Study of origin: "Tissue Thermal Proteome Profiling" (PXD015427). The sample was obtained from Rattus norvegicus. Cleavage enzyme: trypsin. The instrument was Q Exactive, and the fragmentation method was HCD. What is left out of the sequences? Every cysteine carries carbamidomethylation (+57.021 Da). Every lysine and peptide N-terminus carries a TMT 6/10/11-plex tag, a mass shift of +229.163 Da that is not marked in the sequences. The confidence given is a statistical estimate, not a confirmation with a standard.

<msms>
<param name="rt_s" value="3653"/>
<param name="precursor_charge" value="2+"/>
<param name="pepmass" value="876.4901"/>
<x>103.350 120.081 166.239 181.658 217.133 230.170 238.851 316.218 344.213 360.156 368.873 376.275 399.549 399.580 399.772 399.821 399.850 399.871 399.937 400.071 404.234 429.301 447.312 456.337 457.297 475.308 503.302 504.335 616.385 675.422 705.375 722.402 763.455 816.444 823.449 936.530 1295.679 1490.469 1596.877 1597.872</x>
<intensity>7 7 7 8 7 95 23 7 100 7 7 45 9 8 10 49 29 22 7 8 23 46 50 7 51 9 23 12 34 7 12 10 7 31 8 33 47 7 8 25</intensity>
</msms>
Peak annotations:
120.081  imm F
230.170  intact tag
316.218  a1
344.213  b1
360.156  internal-PFD
376.275  y1
429.301  a2
457.297  b2
504.335  y2
705.375  y3-NH3
722.402  y3
816.444  b5
823.449  y4
936.530  y5
1295.679  y8
Top hit: NLPFDLTW[Dioxidation]QK
Confidence: fairly high, 90%
Modifications: dioxidation on W8
Chemical formula: C76[13C]8H128N16[15N]2O22
Precursor neutral mass: 1750.966 Da